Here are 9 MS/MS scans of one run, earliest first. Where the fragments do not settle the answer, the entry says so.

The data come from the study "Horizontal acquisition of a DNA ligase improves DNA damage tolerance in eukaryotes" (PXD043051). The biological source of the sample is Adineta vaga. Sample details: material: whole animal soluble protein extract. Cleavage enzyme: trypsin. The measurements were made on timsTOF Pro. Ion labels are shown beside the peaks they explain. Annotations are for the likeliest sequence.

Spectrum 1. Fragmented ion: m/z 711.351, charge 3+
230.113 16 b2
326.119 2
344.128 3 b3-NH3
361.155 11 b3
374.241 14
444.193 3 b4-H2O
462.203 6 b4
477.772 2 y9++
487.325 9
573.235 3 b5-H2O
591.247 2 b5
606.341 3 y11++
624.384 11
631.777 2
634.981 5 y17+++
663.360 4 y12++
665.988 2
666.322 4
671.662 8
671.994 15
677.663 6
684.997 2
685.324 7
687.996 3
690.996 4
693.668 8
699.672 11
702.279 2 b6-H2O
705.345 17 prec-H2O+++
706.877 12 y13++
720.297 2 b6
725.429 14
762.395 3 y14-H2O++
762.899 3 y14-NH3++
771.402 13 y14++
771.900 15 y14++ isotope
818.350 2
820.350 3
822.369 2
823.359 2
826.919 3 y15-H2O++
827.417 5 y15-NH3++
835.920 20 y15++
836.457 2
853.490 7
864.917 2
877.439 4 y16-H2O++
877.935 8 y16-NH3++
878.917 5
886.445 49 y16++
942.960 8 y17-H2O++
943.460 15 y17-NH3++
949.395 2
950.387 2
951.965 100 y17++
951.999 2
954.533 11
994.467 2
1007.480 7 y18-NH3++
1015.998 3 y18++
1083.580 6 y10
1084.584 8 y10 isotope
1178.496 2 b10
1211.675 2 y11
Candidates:
  TQMTEESNKETQIQ[-17.0265]IGALK | 20%
  TQMTEESNKETQ[-17.0265]IQIGALK | 15%
The doubt is over which residue is modified.

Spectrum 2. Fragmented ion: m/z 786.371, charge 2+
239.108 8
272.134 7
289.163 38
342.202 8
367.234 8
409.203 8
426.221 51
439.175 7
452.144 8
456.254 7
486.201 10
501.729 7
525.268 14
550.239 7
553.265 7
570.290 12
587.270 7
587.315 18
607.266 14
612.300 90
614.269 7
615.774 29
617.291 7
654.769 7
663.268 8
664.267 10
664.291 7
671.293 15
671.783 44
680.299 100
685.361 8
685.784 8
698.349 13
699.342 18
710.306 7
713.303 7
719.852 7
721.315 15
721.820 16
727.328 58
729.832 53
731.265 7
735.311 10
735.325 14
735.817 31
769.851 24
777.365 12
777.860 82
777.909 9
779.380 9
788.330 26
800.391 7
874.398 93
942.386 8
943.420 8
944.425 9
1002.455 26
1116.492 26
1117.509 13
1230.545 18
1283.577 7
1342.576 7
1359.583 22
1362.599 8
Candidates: no confident match

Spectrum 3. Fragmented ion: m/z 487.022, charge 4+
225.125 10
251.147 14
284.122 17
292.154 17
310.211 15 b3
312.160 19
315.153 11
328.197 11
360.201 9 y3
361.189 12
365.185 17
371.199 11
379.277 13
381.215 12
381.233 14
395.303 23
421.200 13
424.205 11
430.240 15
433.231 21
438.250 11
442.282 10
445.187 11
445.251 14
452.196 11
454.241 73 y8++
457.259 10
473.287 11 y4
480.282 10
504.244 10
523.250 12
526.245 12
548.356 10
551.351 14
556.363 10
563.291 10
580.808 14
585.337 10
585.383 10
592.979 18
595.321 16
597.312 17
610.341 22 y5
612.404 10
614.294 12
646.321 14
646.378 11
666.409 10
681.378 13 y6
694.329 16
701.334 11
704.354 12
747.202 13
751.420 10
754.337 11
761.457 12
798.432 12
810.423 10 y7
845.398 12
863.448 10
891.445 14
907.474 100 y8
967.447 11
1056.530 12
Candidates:
  IIT[-18.0106]LVC[+57.0215]DIKPEAHINAR | 25%
  IITLVC[+57.0215]D[-18.0106]IKPEAHINAR | 15%
The doubt is over which residue is modified.

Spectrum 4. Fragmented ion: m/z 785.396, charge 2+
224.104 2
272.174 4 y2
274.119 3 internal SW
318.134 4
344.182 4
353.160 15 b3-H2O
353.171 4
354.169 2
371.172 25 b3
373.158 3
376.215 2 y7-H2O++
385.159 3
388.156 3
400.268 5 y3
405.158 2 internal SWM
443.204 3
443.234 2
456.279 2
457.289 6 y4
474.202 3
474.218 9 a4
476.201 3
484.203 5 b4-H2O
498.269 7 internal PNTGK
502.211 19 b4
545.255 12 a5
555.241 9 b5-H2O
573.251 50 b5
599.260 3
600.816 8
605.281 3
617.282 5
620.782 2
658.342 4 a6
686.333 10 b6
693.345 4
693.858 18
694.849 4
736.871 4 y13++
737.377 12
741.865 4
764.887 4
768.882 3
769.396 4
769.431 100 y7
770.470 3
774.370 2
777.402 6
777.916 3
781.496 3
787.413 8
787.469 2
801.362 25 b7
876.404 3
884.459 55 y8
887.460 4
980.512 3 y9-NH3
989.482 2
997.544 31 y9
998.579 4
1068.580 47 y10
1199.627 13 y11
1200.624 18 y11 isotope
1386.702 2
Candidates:
  PSWMAIDPNTGKPR | 99%
Modified residues: none
Formula: C69H108N20O20S
Calculated mass: 1568.7769 Da
Order taken from the database: S2-W3, P8-T10, P13-R14

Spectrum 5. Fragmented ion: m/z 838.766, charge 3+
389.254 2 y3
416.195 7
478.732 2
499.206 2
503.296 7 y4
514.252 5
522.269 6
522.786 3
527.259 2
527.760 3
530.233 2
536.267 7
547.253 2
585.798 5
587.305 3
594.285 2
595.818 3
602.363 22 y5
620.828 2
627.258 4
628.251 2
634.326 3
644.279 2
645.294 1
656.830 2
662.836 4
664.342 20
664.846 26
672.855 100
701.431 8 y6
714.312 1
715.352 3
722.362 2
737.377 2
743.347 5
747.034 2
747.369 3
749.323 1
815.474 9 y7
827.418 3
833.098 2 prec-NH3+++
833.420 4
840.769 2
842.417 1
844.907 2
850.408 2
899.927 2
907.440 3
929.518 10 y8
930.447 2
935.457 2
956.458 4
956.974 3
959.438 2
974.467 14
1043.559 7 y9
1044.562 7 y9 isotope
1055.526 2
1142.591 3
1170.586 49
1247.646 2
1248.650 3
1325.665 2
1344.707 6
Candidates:
  VIMAMPYDTPVPGVNNNVVNTLR | 40%

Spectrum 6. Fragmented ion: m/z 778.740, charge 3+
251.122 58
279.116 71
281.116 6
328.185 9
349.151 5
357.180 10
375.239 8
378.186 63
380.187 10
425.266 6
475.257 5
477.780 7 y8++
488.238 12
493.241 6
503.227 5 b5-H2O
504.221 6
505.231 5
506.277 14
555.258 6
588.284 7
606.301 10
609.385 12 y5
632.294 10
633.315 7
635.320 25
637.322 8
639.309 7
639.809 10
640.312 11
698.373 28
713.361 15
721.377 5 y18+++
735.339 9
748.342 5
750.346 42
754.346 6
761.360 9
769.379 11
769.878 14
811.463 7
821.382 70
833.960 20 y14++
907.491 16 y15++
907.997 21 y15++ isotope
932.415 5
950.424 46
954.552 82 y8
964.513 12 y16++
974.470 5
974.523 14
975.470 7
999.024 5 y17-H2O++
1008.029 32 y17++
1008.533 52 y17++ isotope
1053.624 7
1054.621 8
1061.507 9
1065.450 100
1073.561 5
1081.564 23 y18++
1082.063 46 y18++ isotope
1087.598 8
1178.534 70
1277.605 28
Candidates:
  TAFSNFIFVEHSPTFGILHR[+14.0157] | 30%

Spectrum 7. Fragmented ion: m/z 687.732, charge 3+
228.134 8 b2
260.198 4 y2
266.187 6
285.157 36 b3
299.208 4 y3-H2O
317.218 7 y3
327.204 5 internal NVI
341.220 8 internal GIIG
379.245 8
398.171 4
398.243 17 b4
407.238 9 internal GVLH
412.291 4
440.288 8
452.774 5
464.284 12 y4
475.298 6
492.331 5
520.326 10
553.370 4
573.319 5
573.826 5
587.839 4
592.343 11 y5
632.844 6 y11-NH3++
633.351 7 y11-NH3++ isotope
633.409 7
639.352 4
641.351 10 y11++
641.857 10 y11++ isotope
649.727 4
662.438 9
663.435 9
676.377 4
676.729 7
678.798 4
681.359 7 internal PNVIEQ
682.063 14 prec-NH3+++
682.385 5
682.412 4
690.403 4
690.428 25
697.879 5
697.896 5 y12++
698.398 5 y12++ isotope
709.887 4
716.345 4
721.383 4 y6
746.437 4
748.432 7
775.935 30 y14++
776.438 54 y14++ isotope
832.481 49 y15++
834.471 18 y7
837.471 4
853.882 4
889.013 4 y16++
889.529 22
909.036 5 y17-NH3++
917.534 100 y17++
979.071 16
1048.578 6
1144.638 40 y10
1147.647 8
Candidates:
  NIGIIGVLHPNVIEQFGLK | 99%
Modified residues: none
Formula: C96H157N25O25
Calculated mass: 2060.1782 Da
Order taken from the database: N1-I2, G6-V7, P10-V12, L18-K19

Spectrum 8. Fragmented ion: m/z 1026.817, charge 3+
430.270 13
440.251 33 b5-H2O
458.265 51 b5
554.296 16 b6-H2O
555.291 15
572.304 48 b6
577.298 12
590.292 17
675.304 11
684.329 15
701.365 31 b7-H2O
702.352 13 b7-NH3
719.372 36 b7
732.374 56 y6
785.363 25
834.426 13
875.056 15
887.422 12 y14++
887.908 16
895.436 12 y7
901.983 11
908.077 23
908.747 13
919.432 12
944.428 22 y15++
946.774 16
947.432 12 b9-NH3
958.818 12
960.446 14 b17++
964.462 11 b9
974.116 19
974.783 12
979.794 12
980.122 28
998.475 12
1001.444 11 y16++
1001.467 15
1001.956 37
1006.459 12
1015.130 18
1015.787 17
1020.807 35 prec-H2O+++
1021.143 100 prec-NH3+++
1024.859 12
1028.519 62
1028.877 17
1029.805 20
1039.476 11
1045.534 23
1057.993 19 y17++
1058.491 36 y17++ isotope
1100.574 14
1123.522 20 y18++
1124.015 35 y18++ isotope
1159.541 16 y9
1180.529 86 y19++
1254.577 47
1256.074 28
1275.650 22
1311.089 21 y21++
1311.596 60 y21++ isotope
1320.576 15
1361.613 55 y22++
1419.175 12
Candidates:
  AATLTNFNMLNNNFHLCYTYPELMSR | 90%
Modified residues: none
Formula: C136H204N36O40S3
Calculated mass: 3077.4198 Da
Order taken from the database: A1-L4, N13-C17, Y18-T19, P21-R26

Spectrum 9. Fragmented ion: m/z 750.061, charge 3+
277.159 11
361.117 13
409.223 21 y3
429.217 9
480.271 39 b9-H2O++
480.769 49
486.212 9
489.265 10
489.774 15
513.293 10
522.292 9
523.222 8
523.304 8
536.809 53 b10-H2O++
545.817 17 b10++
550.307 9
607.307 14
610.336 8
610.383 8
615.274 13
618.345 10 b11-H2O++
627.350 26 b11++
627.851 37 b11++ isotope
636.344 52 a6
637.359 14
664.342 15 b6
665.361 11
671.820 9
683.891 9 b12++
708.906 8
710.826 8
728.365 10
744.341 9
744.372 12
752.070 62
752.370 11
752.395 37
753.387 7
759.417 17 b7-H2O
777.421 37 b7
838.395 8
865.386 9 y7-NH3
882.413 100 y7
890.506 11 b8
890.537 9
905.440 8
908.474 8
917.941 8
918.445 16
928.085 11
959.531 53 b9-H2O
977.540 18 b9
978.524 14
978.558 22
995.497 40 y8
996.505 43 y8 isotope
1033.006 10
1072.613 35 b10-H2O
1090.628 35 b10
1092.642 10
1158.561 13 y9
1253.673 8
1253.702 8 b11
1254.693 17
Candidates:
  EALHVNILSLYLMD[+14.0157]NVYAR | 45%
  EALHVNILSLYLMDNVYAR[+14.0157] | 25%
The doubt is over which residue is modified.